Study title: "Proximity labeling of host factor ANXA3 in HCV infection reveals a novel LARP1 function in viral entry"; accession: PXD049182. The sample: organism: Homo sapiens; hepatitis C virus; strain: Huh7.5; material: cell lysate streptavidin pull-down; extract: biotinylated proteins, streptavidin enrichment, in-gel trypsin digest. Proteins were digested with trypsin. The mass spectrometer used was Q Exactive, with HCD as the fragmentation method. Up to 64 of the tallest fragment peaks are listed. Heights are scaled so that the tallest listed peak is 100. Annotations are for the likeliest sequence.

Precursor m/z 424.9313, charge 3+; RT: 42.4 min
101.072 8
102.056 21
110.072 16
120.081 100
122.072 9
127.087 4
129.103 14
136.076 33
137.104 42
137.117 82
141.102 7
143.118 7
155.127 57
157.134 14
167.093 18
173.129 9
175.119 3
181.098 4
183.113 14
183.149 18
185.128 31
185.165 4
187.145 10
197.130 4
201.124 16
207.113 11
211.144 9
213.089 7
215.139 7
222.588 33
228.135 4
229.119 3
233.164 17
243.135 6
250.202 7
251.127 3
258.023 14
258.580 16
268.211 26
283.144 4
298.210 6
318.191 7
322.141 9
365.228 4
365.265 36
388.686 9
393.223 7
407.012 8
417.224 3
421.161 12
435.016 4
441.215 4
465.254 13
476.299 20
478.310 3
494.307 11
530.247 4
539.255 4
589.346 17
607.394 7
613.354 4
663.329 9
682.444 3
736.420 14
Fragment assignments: {"155.13": "y1", "268.21": "y2", "365.27": "y3", "494.31": "y4", "607.39": "y5", "250.20": "b2", "365.23": "b3", "478.31": "b4", "137.12": "y1-H2O", "476.30": "y4-H2O", "102.06": "E immonium"}
Suggested sequence: IK(+8.01)DLSTIEPLK(+8.01) [low]; else LK(+8.01)DISTLEPLK(+8.01) [low]
These differ only by I and L, which have the same mass.
Precursor neutral mass: 1271.772 Da